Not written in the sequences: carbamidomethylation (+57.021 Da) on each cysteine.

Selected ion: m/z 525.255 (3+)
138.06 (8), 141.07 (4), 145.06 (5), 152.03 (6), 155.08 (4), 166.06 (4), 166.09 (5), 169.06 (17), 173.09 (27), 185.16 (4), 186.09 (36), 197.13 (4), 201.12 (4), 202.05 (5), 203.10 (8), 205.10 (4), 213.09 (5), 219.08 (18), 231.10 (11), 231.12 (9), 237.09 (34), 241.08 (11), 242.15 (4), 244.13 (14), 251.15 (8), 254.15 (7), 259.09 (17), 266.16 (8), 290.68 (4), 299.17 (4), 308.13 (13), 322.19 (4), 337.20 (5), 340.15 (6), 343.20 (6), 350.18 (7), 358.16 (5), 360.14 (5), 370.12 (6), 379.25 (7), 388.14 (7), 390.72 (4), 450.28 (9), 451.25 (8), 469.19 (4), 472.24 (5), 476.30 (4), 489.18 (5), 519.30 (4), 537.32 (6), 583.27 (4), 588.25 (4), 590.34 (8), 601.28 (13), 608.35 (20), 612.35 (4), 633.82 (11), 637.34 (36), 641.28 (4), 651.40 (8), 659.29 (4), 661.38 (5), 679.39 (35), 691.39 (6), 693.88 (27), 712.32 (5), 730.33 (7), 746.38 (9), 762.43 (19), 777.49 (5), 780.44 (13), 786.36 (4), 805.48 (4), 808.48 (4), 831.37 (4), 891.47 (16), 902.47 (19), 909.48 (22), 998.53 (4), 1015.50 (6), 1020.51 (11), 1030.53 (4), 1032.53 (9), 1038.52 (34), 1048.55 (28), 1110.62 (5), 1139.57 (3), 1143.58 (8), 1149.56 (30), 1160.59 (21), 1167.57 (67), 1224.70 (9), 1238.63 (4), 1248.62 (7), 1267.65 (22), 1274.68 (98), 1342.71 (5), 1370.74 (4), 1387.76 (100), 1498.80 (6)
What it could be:
* KHLASAATEEEVAM(ox)A: secure, 99%
Chemical formula: C65H108N18O25S; Theoretical neutral mass: 1572.7454 Da; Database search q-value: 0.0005; Protein: Cytochrome b-c1 complex subunit 1, mitochondrial (ucr-1, P98080); Protein positions: 368-382; Species: Caenorhabditis elegans; Residues the ladder does not order: K1-H2, M14-A15
Interpreted peaks:
m/z 173.09: y2-64
m/z 219.08: y2-18
m/z 237.09: y2
m/z 244.13: y3-64
m/z 266.16: b2
m/z 308.13: y3
m/z 322.19: int(HLA)
m/z 340.15: int(EEV-18)
m/z 343.20: y4-64
m/z 358.16: int(EEV)
m/z 360.14: int(TEE)
m/z 370.12: int(EEE-18)
m/z 379.25: b3
m/z 388.14: int(EEE)
m/z 390.72: b8^2
m/z 450.28: b4
m/z 472.24: y5-64
m/z 489.18: int(TEEE)
m/z 519.30: b5-18
m/z 537.32: b5
m/z 590.34: b6-18
m/z 601.28: y6-64
m/z 608.35: b6
m/z 633.82: b12^2
m/z 651.40: a7
m/z 661.38: b7-18
m/z 679.39: b7
m/z 730.33: y7-64
m/z 762.43: b8-18
m/z 780.44: b8
m/z 831.37: y8-64
m/z 891.47: b9-18
m/z 909.48: b9
m/z 1020.51: b10-18
m/z 1038.52: b10
m/z 1139.57: a11
m/z 1149.56: b11-18
m/z 1167.57: b11
m/z 1248.62: b12-18

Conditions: Source organism: Caenorhabditis elegans. The sample: strain: syp-4::ha(ie29); gfp::cosa-1(meIs8); genotype: HA-tagged SYP-4, GFP-tagged COSA-1; material: meiotic nuclei from germline; time: young adult (48 hours after L1); medium: peptone-enriched nematode growth medium with E. coli OP50; treatment: bait: anti-HA antibody (SYP-4::HA); extract: anti-HA immunoprecipitation, in-gel digestion. Protease used: chymotrypsin.